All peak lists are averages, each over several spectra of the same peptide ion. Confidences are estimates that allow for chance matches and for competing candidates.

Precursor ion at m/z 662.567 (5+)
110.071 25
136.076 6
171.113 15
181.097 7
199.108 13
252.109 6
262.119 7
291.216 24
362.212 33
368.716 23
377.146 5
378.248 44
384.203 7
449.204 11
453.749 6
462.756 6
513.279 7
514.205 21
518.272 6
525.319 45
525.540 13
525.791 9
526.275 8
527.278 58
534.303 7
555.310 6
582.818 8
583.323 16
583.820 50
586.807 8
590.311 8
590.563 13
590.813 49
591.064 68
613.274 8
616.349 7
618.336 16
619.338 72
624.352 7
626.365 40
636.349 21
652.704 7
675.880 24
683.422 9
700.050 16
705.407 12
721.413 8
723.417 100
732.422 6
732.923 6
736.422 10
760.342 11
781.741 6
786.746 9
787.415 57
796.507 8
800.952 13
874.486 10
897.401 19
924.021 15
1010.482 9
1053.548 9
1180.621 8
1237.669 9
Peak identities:
110.071  imm H
171.113  int(PT-28)
181.097  int(PT-18)
199.108  int(PT)
252.109  int(HN)
262.119  int(NF)
291.216  y1
362.212  y5^2
368.716  b4^2
377.146  int(NFD)
378.248  y2
384.203  int(HFV)
453.749  b6-18^2
462.756  b6^2
514.205  int(HNFD)
518.272  b7-18^2
525.319  y3
527.278  b7^2
534.303  b12^3
583.323  b13^3
583.820  b8^2
616.349  b14^3
619.338  b9^2
626.365  y4
675.880  b10^2
700.050  b16^3
705.407  y5-18
723.417  y5
732.422  b11^2
732.923  b11^2 13C
736.422  b4
787.415  b18^3
800.952  b12^2
874.486  b13^2
924.021  b14^2
1053.548  b7
1180.621  b18^2
1237.669  b9
First choice: (+144.10)-K(+144.10)FGDSTELALLHFVHNFDILPTFSK(+144.10) (99%)
Residues the ladder does not order: K1-D4, S5-T6, H15-N16, F17-D18

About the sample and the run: Derived from Plasmodium falciparum. The fragments were produced by HCD.